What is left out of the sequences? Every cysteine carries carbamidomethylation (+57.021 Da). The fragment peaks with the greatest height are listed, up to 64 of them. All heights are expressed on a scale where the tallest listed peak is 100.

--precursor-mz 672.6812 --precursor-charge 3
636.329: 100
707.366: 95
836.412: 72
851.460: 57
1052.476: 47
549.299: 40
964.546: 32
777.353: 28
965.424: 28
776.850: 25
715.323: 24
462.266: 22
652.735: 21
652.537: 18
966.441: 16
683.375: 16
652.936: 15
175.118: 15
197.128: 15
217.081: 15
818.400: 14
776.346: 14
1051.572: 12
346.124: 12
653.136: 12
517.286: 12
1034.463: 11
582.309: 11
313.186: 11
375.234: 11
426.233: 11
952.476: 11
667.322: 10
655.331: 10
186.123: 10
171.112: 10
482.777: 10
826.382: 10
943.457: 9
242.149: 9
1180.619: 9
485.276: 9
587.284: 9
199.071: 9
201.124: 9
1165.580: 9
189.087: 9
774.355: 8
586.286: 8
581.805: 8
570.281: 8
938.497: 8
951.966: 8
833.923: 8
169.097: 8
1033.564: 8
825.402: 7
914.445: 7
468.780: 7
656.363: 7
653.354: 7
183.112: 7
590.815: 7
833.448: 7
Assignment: IGEGKPTPALSEEASSSSIR
Confidence in the match: secure
Modified residues: none; Elemental formula: C84H142N24O33; Theoretical neutral mass: 2015.0171 Da; Cleavages seen: 14 of 19; Precursor neutral mass: 2015.022 Da
Assigned peaks: 169.097: internal-PA | 171.112: b2 | 175.118: y1 | 183.112: internal-LS-18 | 186.123: internal-GK | 189.087: internal-SE-28 | 199.071: internal-SE-18 | 201.124: internal-LS | 217.081: internal-SE | 346.124: internal-SEE | 375.234: y3 | 426.233: b9^2 | 462.266: y4 | 482.777: b10^2 | 485.276: b5 | 517.286: b11-18^2 | 549.299: y5 | 581.805: b12-18^2 | 582.309: b12-17^2 | 590.815: b12^2 | 636.329: y6 | 655.331: b13^2 | 667.322: y13^2 | 683.375: b7 | 707.366: y7 | 818.400: y8-18 | 833.448: b9-18 | 836.412: y8 | 851.460: b9 | 914.445: y18-18^2 | 943.457: y19-17^2 | 951.966: y19^2 | 952.476: y19^2 13C | 964.546: b10 | 1033.564: b11-18 | 1034.463: y10-18 | 1051.572: b11 | 1052.476: y10 | 1165.580: y11 | 1180.619: b12

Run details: Source organism: Homo sapiens. Sample details: strain: NB4; material: cells; medium: RPMI-1640; method: label-free nanoLC-MS/MS, Q Exactive, Top10 HCD. Tandem mass spectra were obtained by HCD.